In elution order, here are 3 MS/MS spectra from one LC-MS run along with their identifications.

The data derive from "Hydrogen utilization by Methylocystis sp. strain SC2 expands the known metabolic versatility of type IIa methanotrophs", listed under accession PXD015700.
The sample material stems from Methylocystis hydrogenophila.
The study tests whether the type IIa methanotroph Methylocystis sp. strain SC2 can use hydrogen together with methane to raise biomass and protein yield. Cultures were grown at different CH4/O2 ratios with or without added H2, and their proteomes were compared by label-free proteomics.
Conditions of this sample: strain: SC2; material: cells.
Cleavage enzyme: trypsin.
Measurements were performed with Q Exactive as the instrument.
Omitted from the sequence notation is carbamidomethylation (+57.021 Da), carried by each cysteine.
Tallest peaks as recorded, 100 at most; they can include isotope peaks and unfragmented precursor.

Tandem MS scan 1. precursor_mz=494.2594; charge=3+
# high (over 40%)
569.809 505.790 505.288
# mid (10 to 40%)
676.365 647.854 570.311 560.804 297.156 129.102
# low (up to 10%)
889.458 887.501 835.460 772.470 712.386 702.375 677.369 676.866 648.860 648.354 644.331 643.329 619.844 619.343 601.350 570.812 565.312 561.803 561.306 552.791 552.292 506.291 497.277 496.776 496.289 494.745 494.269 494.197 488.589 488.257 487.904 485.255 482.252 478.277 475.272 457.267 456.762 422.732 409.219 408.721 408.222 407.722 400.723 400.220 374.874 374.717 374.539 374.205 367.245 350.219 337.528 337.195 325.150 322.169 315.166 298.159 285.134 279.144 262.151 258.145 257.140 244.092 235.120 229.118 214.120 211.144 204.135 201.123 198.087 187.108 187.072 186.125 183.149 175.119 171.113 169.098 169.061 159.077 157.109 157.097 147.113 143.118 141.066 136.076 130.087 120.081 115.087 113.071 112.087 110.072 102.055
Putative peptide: EGGVEPLRPHFSR
ID confidence: confident
Other candidates: none found
Annotated peaks: 505.288 y8^2, 505.790 y8^2 13C, 569.809 y9^2, 570.311 y9^2 13C, 129.102 internal-GV-CO, 560.804 y9-H2O^2, 676.365 y12^2, 647.854 y11^2, 506.291 y8^2 13C2, 561.306 y9-H2O^2 13C, 643.329 y5, 325.150 b4-H2O, 648.354 y11^2 13C, 676.866 y12^2 13C, 496.776 y8-NH3^2, 169.061 b2-H2O, 175.119 y1, 570.812 y9^2 13C2, 456.762 y7^2, 110.072 Imm-H, 619.343 y10^2, 102.055 a1, 367.245 internal-PLR, 157.097 internal-GV, 497.277 y8-NH3^2 13C, 409.219 y3, 561.803 y9-H2O^2 13C2, 120.081 Imm-F, 619.844 y10^2 13C, 644.331 y5 13C, 677.369 y12^2 13C2, 400.220 y6^2, 488.257 p-H2O^3, 244.092 b3, 648.860 y11^2 13C2, 496.289 internal-EPLR, 488.589 p-H2O^3 13C, 457.267 y7^2 13C, 201.123 internal-VE-CO, 159.077 a2, 229.118 internal-VE, 322.169 y5^2, 187.072 b2, 183.149 internal-PL-CO, 285.134 internal-HF, 262.151 y2, 257.140 internal-HF-CO, 112.087 Imm-R-NH3, 400.723 y6^2 13C, 214.120 internal-GGV, 211.144 internal-PL, 157.109 y1-H2O, 235.120 internal-PH

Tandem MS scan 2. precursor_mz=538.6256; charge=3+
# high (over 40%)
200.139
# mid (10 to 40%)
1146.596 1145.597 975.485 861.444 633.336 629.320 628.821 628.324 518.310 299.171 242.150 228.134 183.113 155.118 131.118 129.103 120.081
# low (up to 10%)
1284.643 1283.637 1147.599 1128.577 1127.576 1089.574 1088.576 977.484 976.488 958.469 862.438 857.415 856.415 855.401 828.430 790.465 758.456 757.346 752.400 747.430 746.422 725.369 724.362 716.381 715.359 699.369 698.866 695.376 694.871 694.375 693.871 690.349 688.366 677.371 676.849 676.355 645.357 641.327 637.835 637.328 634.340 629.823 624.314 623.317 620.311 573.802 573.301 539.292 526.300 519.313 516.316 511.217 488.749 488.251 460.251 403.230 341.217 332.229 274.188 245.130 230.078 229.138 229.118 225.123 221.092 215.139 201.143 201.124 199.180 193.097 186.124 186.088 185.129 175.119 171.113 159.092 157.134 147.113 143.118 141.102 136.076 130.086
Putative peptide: NIIQGLNDIDWGKK
ID confidence: confident
Other candidates: none found
Annotated peaks: 200.139 a2, 228.134 b2, 1145.597 y10, 518.310 y4, 628.821 y11-NH3^2, 1146.596 y10 13C, 633.336 y5, 629.320 y11-NH3^2 13C, 242.150 internal-IQ, 975.485 y8, 628.324 y11-H2O^2, 129.103 y1-H2O, 299.171 internal-IQG, 861.444 y7, 976.488 y8 13C, 693.871 y12^2, 746.422 y6, 201.143 a2 13C, 694.375 y12^2 13C, 147.113 y1, 332.229 y3, 201.124 internal-DI-CO, 143.118 internal-GL-CO, 637.328 y11^2, 519.313 y4 13C, 1147.599 y10 13C2, 159.092 Imm-W, 634.340 y5 13C, 573.301 y10^2, 573.802 y10^2 13C, 637.835 y11^2 13C, 186.124 internal-GK, 341.217 b3, 171.113 internal-GL, 629.823 y11-NH3^2 13C2, 186.088 internal-QG, 1088.576 y9, 747.430 y6 13C, 488.251 y8^2, 229.118 internal-DI, 695.376 y12^2 13C3, 130.086 y1-NH3, 1128.577 y10-NH3, 230.078 internal-ND, 958.469 y8-NH3, 229.138 b2 13C, 977.484 y8 13C2, 694.871 y12^2 13C2, 488.749 y8^2 13C, 1089.574 y9 13C, 1127.576 y10-H2O, 526.300 b5

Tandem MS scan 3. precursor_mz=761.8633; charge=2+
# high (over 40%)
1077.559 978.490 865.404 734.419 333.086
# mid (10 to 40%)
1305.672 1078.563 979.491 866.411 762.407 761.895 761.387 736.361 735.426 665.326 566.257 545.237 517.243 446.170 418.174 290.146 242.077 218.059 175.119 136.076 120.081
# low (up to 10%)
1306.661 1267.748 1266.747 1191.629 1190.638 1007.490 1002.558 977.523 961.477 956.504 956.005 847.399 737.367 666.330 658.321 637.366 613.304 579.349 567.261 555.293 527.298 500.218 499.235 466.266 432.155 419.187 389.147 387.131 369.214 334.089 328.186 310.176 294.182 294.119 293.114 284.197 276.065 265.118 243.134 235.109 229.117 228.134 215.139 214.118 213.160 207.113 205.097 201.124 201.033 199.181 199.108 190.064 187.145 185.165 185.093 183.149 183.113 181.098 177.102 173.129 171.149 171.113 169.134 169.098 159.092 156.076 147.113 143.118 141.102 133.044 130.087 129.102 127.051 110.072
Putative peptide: GCDLVLEAVFEDR
ID confidence: confident
Other candidates: none found
Annotated peaks: 978.490 y8, 333.086 b3, 865.404 y7, 1077.559 y9, 979.491 y8 13C, 736.361 y6, 446.170 b4, 175.119 y1, 1078.563 y9 13C, 566.257 y4, 120.081 Imm-F, 418.174 a4, 1305.672 y11, 665.326 y5, 218.059 b2, 866.411 y7 13C, 545.237 b5, 517.243 a5, 290.146 y2, 1190.638 y10, 737.367 y6 13C, 328.186 internal-DLV, 419.187 y3, 185.165 internal-LV-CO, 334.089 b3 13C, 201.124 internal-DL-CO, 213.160 internal-LV, 229.117 internal-DL, 276.065 internal-CD, 567.261 y4 13C, 847.399 y7-H2O, 171.113 internal-AV, 243.134 internal-LE, 389.147 internal-CDL, 215.139 internal-LE-CO, 190.064 a2, 658.321 b6, 666.330 y5 13C, 143.118 internal-AV-CO, 133.044 Imm-C(cam)